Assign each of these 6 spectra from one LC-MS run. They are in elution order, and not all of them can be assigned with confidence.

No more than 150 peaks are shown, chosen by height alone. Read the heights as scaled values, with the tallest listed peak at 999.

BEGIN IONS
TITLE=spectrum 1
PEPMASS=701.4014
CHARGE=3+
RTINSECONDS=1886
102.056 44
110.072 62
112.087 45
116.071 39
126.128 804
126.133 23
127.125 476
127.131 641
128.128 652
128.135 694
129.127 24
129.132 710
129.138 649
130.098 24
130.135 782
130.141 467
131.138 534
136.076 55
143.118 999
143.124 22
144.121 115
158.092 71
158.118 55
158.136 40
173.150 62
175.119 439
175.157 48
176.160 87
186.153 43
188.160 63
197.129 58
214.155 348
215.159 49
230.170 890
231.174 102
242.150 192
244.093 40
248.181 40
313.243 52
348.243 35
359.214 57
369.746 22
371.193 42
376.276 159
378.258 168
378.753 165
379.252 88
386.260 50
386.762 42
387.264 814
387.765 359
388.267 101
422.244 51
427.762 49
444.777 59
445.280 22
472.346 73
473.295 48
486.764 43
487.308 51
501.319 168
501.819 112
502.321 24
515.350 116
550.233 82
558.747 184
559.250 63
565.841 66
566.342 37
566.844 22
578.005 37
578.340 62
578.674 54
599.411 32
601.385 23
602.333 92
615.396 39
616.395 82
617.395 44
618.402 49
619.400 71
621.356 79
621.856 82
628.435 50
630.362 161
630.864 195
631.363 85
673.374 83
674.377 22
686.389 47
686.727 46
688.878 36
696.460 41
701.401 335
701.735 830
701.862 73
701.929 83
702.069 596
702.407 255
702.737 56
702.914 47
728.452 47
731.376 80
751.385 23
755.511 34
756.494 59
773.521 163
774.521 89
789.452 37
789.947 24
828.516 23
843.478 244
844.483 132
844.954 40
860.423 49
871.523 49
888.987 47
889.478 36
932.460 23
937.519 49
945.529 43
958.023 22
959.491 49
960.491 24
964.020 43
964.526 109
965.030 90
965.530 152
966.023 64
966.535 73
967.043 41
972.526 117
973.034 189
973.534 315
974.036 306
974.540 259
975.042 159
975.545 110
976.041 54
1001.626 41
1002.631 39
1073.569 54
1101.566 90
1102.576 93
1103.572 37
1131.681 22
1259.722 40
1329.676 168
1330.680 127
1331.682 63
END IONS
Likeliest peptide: [TMT6plex]-ALE[Methyl]EANTELENK[TMT6plex]IR, 20% or [TMT6plex]-ALEE[Methyl]ANTELENK[TMT6plex]IR, 20%
The site of the modification is ambiguous.
Measured neutral mass: 2101.182 Da
Peak labels for the leading candidate: 175.119 (y1); 444.777 (y5++); 1001.626 (y6); 501.319 (y6++); 565.841 (y7++); 673.374 (y9++); 844.954 (y12++); 686.389 (b4); 972.526 (b7); 1101.566 (b8); 964.526 (b13++); 158.092 (y1-NH3); 628.435 (y3-NH3); 871.523 (y5-NH3); 1073.569 (a8); 701.401 (parent+++); 102.056 (E immonium); 112.087 (R-NH3 immonium); 230.170 (cleaved tag); 126.128 (reporter); 126.133 (reporter); 127.125 (reporter); 127.131 (reporter); 128.128 (reporter); 128.135 (reporter); 129.127 (reporter); 129.132 (reporter); 129.138 (reporter); 130.135 (reporter); 130.141 (reporter); 131.138 (reporter); 231.174 (cleaved tag 13C); 445.280 (y5++ 13C); 501.819 (y6++ 13C); 502.321 (y6++ 13C2); 566.342 (y7++ 13C); 566.844 (y7++ 13C2); 701.735 (parent+++ 13C); 702.069 (parent+++ 13C2); 702.407 (parent+++ 13C3); 965.030 (b13++ 13C); 965.530 (b13++ 13C2); 966.023 (b13++ 13C3); 1002.631 (y6 13C); 1102.576 (b8 13C); 1103.572 (b8 13C2)

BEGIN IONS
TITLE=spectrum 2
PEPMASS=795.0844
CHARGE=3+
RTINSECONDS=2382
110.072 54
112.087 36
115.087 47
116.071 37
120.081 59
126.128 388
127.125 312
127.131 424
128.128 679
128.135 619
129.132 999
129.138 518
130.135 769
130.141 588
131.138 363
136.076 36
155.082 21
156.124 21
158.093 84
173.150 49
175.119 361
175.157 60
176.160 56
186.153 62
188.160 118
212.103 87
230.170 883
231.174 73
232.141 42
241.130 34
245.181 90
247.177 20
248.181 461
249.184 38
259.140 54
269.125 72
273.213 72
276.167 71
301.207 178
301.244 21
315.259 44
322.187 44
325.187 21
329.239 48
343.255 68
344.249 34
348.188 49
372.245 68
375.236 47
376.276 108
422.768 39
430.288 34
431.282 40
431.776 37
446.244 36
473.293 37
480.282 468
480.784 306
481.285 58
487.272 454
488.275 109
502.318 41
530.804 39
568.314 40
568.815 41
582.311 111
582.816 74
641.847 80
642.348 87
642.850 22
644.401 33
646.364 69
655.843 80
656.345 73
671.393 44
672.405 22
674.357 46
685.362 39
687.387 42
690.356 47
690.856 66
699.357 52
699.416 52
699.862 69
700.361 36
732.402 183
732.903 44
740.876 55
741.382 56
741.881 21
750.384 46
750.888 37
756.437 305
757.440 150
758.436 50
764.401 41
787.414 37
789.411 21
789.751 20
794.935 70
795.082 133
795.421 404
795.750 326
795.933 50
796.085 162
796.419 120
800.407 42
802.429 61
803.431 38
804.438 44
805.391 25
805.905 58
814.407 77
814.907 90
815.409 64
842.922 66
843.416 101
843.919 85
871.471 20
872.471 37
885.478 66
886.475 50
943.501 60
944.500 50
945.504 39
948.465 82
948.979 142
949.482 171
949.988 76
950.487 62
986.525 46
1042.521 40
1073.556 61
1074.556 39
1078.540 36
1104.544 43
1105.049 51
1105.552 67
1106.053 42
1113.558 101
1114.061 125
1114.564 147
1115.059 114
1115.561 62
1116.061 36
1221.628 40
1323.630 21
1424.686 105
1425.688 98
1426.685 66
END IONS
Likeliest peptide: [TMT6plex]-AADK[TMT6plex]DTCFSTEGPNLVTR, 99%
Bonds covered: 16 of 17 | Taxon: Mus musculus | Measured neutral mass: 2382.231 Da | Order not fixed by the main ion series: P13-N14
Peak labels: 175.119 (y1); 276.167 (y2); 375.236 (y3); 699.416 (y6); 756.437 (y7); 885.478 (y8); 986.525 (y9); 1073.556 (y10); 1323.630 (y12); 1424.686 (y13); 301.207 (b1); 372.245 (b2); 487.272 (b3); 422.768 (b4++); 480.282 (b5++); 530.804 (b6++); 582.311 (b7++); 655.843 (b8++); 699.357 (b9++); 814.407 (b11++); 842.922 (b12++); 948.465 (b14++); 158.093 (y1-NH3); 259.140 (y2-NH3); 690.356 (b9-H2O++); 740.876 (b10-H2O++); 273.213 (a1); 344.249 (a2); 789.411 (parent-NH3+++); 795.082 (parent+++); 155.082 (internal GP); 212.103 (internal PN); 269.125 (internal GPN); 325.187 (internal PNL); 473.293 (internal DK[TMT6plex]); 112.087 (R-NH3 immonium); 120.081 (F immonium); 230.170 (cleaved tag); 126.128 (reporter); 127.125 (reporter); 127.131 (reporter); 128.128 (reporter); 128.135 (reporter); 129.132 (reporter); 129.138 (reporter); 130.135 (reporter); 130.141 (reporter); 131.138 (reporter); 231.174 (cleaved tag 13C); 480.784 (b5++ 13C); 481.285 (b5++ 13C2); 488.275 (b3 13C); 582.816 (b7++ 13C); 656.345 (b8++ 13C); 690.856 (b9-H2O++ 13C); 699.862 (b9++ 13C); 700.361 (b9++ 13C2); 741.382 (b10-H2O++ 13C); 741.881 (b10-H2O++ 13C2); 757.440 (y7 13C); 789.751 (parent-NH3+++ 13C); 814.907 (b11++ 13C); 815.409 (b11++ 13C2); 843.416 (b12++ 13C); 843.919 (b12++ 13C2); 886.475 (y8 13C); 1074.556 (y10 13C); 1425.688 (y13 13C); 1426.685 (y13 13C2)

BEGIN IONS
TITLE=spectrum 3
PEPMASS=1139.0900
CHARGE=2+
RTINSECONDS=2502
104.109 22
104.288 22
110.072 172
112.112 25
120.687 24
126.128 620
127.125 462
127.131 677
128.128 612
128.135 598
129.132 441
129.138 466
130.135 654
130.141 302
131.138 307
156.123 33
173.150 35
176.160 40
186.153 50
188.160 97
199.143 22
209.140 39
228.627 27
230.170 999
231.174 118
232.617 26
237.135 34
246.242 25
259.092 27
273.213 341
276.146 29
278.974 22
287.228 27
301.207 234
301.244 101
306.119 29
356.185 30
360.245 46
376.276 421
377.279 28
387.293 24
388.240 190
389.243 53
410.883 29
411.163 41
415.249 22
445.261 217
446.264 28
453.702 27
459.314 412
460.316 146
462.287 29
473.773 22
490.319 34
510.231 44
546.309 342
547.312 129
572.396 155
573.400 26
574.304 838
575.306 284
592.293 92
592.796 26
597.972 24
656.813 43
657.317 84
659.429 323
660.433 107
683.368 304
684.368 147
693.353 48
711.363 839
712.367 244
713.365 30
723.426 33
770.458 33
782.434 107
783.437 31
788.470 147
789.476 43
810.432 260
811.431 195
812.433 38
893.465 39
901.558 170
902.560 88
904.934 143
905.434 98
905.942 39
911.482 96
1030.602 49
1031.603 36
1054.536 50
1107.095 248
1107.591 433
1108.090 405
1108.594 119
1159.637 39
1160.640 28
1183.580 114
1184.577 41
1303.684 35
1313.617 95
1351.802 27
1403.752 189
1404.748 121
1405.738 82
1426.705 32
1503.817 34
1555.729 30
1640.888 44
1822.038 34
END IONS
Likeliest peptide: [TMT6plex]-ASGEHVTE[Methyl]EEIESLM[Oxidation]K[TMT6plex], 85%
Bonds covered: 12 of 15 | Taxon: Mus musculus | Measured neutral mass: 2276.165 Da | Order not fixed by the main ion series: I11-E12, S13-M15
Peak labels: 376.276 (y1); 723.426 (y4); 301.207 (b1); 388.240 (b2); 445.261 (b3); 574.304 (b4); 711.363 (b5); 810.432 (b6); 911.482 (b7); 1054.536 (b8); 1183.580 (b9); 592.293 (b9++); 656.813 (b10++); 459.314 (y2-CH4SO); 572.396 (y3-CH4SO); 659.429 (y4-CH4SO); 788.470 (y5-CH4SO); 901.558 (y6-CH4SO); 1030.602 (y7-CH4SO); 1159.637 (y8-CH4SO); 1403.752 (y10-CH4SO); 693.353 (b5-H2O); 893.465 (b7-H2O); 273.213 (a1); 360.245 (a2); 546.309 (a4); 683.368 (a5); 782.434 (a6); 1107.095 (parent-CH4SO++); 209.140 (internal HV-CO); 237.135 (internal HV); 259.092 (internal EE); 411.163 (internal SGEH); 110.072 (H immonium); 230.170 (cleaved tag); 126.128 (reporter); 127.125 (reporter); 127.131 (reporter); 128.128 (reporter); 128.135 (reporter); 129.132 (reporter); 129.138 (reporter); 130.135 (reporter); 130.141 (reporter); 131.138 (reporter); 231.174 (cleaved tag 13C); 377.279 (y1 13C); 389.243 (b2 13C); 446.264 (b3 13C); 460.316 (y2-CH4SO 13C); 547.312 (a4 13C); 573.400 (y3-CH4SO 13C); 575.306 (b4 13C); 592.796 (b9++ 13C); 660.433 (y4-CH4SO 13C); 684.368 (a5 13C); 712.367 (b5 13C); 713.365 (b5 13C2); 783.437 (a6 13C); 789.476 (y5-CH4SO 13C); 811.431 (b6 13C); 812.433 (b6 13C2); 902.560 (y6-CH4SO 13C); 1031.603 (y7-CH4SO 13C); 1107.591 (parent-CH4SO++ 13C); 1108.090 (parent-CH4SO++ 13C2); 1108.594 (parent-CH4SO++ 13C3); 1160.640 (y8-CH4SO 13C); 1184.577 (b9 13C); 1404.748 (y10-CH4SO 13C)

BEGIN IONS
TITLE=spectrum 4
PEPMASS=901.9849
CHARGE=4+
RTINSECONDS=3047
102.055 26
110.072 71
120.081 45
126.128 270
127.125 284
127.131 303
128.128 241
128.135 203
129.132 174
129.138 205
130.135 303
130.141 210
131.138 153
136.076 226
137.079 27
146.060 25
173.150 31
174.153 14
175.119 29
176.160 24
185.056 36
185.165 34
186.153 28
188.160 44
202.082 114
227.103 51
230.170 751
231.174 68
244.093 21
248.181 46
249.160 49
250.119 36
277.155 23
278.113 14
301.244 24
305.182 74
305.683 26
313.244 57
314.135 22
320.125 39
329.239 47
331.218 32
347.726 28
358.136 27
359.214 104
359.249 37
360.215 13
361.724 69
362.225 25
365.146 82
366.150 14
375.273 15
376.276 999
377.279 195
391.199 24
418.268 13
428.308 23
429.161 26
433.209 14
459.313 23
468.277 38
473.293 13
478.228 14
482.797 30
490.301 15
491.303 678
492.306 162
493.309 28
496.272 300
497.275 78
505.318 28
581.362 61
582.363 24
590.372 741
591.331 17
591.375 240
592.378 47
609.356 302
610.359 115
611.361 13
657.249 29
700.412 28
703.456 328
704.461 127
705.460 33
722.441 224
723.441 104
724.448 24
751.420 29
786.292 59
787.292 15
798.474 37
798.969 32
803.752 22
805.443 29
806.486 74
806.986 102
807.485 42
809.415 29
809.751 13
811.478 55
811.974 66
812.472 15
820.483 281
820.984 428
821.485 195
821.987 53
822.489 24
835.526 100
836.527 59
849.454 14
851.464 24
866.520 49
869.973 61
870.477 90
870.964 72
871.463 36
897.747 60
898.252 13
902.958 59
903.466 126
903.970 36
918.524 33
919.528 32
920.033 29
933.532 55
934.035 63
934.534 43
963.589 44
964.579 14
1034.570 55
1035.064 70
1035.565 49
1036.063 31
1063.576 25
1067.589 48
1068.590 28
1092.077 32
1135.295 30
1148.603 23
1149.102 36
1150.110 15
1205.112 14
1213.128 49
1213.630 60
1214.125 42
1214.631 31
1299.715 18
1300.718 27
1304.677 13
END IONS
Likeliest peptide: [TMT6plex]-EHIIIQW[Dioxidation]TK[TMT6plex]PESDGGNEISNYLVDK[TMT6plex], 90%
Bonds covered: 18 of 24 | Taxon: Mus musculus | Measured neutral mass: 3603.910 Da | Order not fixed by the main ion series: T8-K9, P10-E11, S12-D13, G14-N16, S19-N20
Peak labels: 376.276 (y1); 491.303 (y2); 590.372 (y3); 703.456 (y4); 866.520 (y5); 1067.589 (y7); 359.214 (b1); 496.272 (b2); 609.356 (b3); 305.182 (b3++); 722.441 (b4); 361.724 (b4++); 835.526 (b5); 418.268 (b5++); 963.589 (b6); 591.331 (b7++); 820.483 (b9++); 933.532 (b11++); 1034.570 (b13++); 1148.603 (b16++); 1213.128 (b17++); 359.249 (y1-NH3); 473.293 (y2-H2O); 811.478 (b9-H2O++); 811.974 (b9-NH3++); 1304.677 (b19-NH3++); 331.218 (a1); 468.277 (a2); 581.362 (a3); 202.082 (internal SN); 227.103 (internal PE); 244.093 (internal NE); 249.160 (internal YL-CO); 250.119 (internal NY-CO); 277.155 (internal YL); 278.113 (internal NY); 314.135 (internal PES); 320.125 (internal W[Dioxidation]T); 358.136 (internal GGNE); 365.146 (internal SNY); 391.199 (internal NYL); 429.161 (internal PESD); 459.313 (internal TK[TMT6plex]); 478.228 (internal ISNY); 805.443 (internal QW[Dioxidation]TK[TMT6plex]); 102.055 (E immonium); 110.072 (H immonium); 136.076 (Y immonium); 230.170 (cleaved tag); 126.128 (reporter); 127.125 (reporter); 127.131 (reporter); 128.128 (reporter); 128.135 (reporter); 129.132 (reporter); 129.138 (reporter); 130.135 (reporter); 130.141 (reporter); 131.138 (reporter); 137.079 (Y immonium 13C); 231.174 (cleaved tag 13C); 305.683 (b3++ 13C); 360.215 (b1 13C); 362.225 (b4++ 13C); 366.150 (internal SNY 13C); 377.279 (y1 13C); 492.306 (y2 13C); 493.309 (y2 13C2); 497.275 (b2 13C); 582.363 (a3 13C); 591.375 (y3 13C); 592.378 (y3 13C2); 610.359 (b3 13C); 611.361 (b3 13C2); 704.461 (y4 13C); 705.460 (y4 13C2); 723.441 (b4 13C); 724.448 (b4 13C2); 812.472 (b9-NH3++ 13C); 820.984 (b9++ 13C); 821.485 (b9++ 13C2); 821.987 (b9++ 13C3); 836.527 (b5 13C); 934.035 (b11++ 13C); 934.534 (b11++ 13C2); 1035.064 (b13++ 13C); 1035.565 (b13++ 13C2); 1036.063 (b13++ 13C3); 1068.590 (y7 13C); 1149.102 (b16++ 13C); 1213.630 (b17++ 13C); 1214.125 (b17++ 13C2); 1214.631 (b17++ 13C3)

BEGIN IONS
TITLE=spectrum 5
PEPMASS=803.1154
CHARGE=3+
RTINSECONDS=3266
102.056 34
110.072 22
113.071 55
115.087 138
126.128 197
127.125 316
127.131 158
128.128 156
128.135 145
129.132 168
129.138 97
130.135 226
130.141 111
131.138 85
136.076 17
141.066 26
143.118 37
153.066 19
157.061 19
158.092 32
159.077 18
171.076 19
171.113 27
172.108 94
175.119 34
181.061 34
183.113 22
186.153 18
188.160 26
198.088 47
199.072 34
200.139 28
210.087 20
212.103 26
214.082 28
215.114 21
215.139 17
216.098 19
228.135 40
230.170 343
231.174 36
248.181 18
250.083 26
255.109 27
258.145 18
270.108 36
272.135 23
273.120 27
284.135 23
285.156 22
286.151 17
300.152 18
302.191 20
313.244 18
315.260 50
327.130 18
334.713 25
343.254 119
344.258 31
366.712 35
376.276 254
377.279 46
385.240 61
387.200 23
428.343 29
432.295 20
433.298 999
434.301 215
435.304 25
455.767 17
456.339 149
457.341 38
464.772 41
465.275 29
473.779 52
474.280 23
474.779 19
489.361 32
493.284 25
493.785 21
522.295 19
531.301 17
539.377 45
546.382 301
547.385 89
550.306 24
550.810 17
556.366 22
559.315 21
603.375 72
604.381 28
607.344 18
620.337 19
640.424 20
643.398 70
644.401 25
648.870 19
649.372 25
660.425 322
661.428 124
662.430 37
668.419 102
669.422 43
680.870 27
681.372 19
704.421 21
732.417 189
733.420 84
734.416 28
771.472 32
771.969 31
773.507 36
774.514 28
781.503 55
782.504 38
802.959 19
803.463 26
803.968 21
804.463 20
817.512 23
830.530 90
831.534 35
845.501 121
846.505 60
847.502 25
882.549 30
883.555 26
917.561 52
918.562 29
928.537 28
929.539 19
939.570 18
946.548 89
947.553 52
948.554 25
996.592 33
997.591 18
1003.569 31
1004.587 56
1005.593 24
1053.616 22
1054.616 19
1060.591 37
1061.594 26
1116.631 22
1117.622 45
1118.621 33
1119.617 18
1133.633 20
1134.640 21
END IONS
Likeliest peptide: [TMT6plex]-LIM[Oxidation]ELTGGGRESSGLNLGK[TMT6plex] as its M+1 isotope, 90%
Bonds covered: 18 of 18 | Taxon: Mus musculus | Measured neutral mass: 2406.324 Da (M+1 peak) | Order not fixed by the main ion series: none
Peak labels: 376.276 (y1); 433.298 (y2); 546.382 (y3); 660.425 (y4); 773.507 (y5); 830.530 (y6); 917.561 (y7); 1004.587 (y8); 1133.633 (y9); 343.254 (b1); 456.339 (b2); 603.375 (b3); 732.417 (b4); 845.501 (b5); 946.548 (b6); 1003.569 (b7); 1060.591 (b8); 1117.622 (b9); 643.398 (y4-NH3); 539.377 (b3-CH4SO); 668.419 (b4-CH4SO); 781.503 (b5-CH4SO); 882.549 (b6-CH4SO); 928.537 (b6-H2O); 939.570 (b7-CH4SO); 996.592 (b8-CH4SO); 1053.616 (b9-CH4SO); 315.260 (a1); 428.343 (a2); 704.421 (a4); 141.066 (internal TG-H2O); 143.118 (internal GL-CO); 159.077 (internal TG); 171.113 (internal GL); 198.088 (internal TGG-H2O); 200.139 (internal LN-CO); 215.139 (internal LT); 216.098 (internal TGG); 228.135 (internal LN); 258.145 (internal SGL); 273.120 (internal TGGG); 285.156 (internal GLN); 286.151 (internal RE); 102.056 (E immonium); 230.170 (cleaved tag); 126.128 (reporter); 127.125 (reporter); 127.131 (reporter); 128.128 (reporter); 128.135 (reporter); 129.132 (reporter); 129.138 (reporter); 130.135 (reporter); 130.141 (reporter); 131.138 (reporter); 231.174 (cleaved tag 13C); 344.258 (b1 13C); 377.279 (y1 13C); 434.301 (y2 13C); 435.304 (y2 13C2); 457.341 (b2 13C); 547.385 (y3 13C); 604.381 (b3 13C); 644.401 (y4-NH3 13C); 661.428 (y4 13C); 662.430 (y4 13C2); 669.422 (b4-CH4SO 13C); 733.420 (b4 13C); 734.416 (b4 13C2); 774.514 (y5 13C); 782.504 (b5-CH4SO 13C); 831.534 (y6 13C); 846.505 (b5 13C); 847.502 (b5 13C2); 883.555 (b6-CH4SO 13C); 918.562 (y7 13C); 929.539 (b6-H2O 13C); 947.553 (b6 13C); 948.554 (b6 13C2); 997.591 (b8-CH4SO 13C); 1005.593 (y8 13C); 1054.616 (b9-CH4SO 13C); 1061.594 (b8 13C); 1118.621 (b9 13C); 1119.617 (b9 13C2); 1134.640 (y9 13C)

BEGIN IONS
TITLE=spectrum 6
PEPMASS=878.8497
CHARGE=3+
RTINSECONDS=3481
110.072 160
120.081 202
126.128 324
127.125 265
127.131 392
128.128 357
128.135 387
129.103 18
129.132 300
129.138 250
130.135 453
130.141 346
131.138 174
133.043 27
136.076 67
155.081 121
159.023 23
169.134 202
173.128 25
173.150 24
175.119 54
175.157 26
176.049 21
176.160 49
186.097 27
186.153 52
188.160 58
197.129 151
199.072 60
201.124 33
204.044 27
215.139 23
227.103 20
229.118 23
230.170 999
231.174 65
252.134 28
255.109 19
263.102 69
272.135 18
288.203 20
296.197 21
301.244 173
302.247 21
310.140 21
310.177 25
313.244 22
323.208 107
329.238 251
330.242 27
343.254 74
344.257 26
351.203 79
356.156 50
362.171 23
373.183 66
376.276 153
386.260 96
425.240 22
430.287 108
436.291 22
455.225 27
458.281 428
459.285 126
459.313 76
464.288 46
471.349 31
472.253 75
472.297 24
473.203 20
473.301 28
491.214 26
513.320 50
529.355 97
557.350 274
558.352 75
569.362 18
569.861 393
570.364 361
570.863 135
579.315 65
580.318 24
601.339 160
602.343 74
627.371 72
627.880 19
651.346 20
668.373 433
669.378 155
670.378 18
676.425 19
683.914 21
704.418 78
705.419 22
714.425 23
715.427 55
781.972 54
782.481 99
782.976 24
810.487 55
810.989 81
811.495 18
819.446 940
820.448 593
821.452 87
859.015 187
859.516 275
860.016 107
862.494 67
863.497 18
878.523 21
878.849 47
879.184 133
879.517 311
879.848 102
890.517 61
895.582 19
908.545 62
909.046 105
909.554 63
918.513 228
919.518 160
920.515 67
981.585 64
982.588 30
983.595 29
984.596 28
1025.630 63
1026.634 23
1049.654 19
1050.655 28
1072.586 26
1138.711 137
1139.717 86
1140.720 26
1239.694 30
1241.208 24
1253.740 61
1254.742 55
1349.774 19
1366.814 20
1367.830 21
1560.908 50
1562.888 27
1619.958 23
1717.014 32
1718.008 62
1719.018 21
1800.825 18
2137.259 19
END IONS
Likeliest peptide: [TMT6plex]-VEVFDVPGPVLDLK[TMT6plex]PVVTN[Ammonia-loss]R, 75%
Measured neutral mass: 2633.527 Da
Peak labels: 175.119 (y1); 272.135 (y2); 373.183 (y3); 472.253 (y4); 668.373 (y6); 1025.630 (y7); 513.320 (y7++); 1138.711 (y8); 569.861 (y8++); 1253.740 (y9); 627.371 (y9++); 1366.814 (y10); 683.914 (y10++); 781.972 (y12++); 1619.958 (y13); 810.487 (y13++); 1717.014 (y14); 859.015 (y14++); 908.545 (y15++); 329.238 (b1); 458.281 (b2); 557.350 (b3); 704.418 (b4); 819.446 (b5); 918.513 (b6); 1072.586 (b8); 255.109 (y2-NH3); 356.156 (y3-NH3); 455.225 (y4-NH3); 651.346 (y6-NH3); 301.244 (a1); 430.287 (a2); 529.355 (a3); 676.425 (a4); 890.517 (a6); 878.849 (parent+++); 155.081 (internal PG); 169.134 (internal VP-CO); 173.128 (internal VT-CO); 197.129 (internal VP); 199.072 (internal TN[Ammonia-loss]); 201.124 (internal VT); 229.118 (internal EV); 252.134 (internal PGP); 263.102 (internal FD); 296.197 (internal PVV); 351.203 (internal VPGP); 362.171 (internal VFD); 425.240 (internal PVLD); 464.288 (internal PGPVL); 471.349 (internal LK[TMT6plex]); 491.214 (internal EVFD); 579.315 (internal PGPVLD); 895.582 (internal PVLDLK[TMT6plex]); 120.081 (F immonium); 230.170 (cleaved tag); 126.128 (reporter); 127.125 (reporter); 127.131 (reporter); 128.128 (reporter); 128.135 (reporter); 129.132 (reporter); 129.138 (reporter); 130.135 (reporter); 130.141 (reporter); 131.138 (reporter); 231.174 (cleaved tag 13C); 302.247 (a1 13C); 330.242 (b1 13C); 459.285 (b2 13C); 558.352 (b3 13C); 570.364 (y8++ 13C); 570.863 (y8++ 13C2); 580.318 (internal PGPVLD 13C); 669.378 (y6 13C); 670.378 (y6 13C2); 705.419 (b4 13C); 782.481 (y12++ 13C); 782.976 (y12++ 13C2); 810.989 (y13++ 13C); 811.495 (y13++ 13C2); 820.448 (b5 13C); 821.452 (b5 13C2); 859.516 (y14++ 13C); 860.016 (y14++ 13C2); 879.184 (parent+++ 13C); 879.517 (parent+++ 13C2); 879.848 (parent+++ 13C3); 909.046 (y15++ 13C); 909.554 (y15++ 13C2); 919.518 (b6 13C); 920.515 (b6 13C2); 1026.634 (y7 13C); 1139.717 (y8 13C); 1140.720 (y8 13C2); 1254.742 (y9 13C); 1718.008 (y14 13C); 1719.018 (y14 13C2)

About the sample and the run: The material is from Mus musculus. Muscle cryosections lysed in SDS, filter-aided digestion with trypsin, TMT10plex labelling, IPG-IEF pH 3.7-4.9 peptide fractionation; nanoLC C18 with DMSO/formic acid gradient, Q Exactive data-dependent top-5 HCD. Sample details: strain: C57BL/6 background; material: tibialis anterior muscle; health: mixed: healthy and Duchenne muscular dystrophy models; time: 80 weeks of age; multiplexed genotypes: wild type, mdx, mdx52 (3 mice each); fraction: IEF fraction 49. The proteins were cleaved with trypsin. Run on Q Exactive, fragmented with HCD.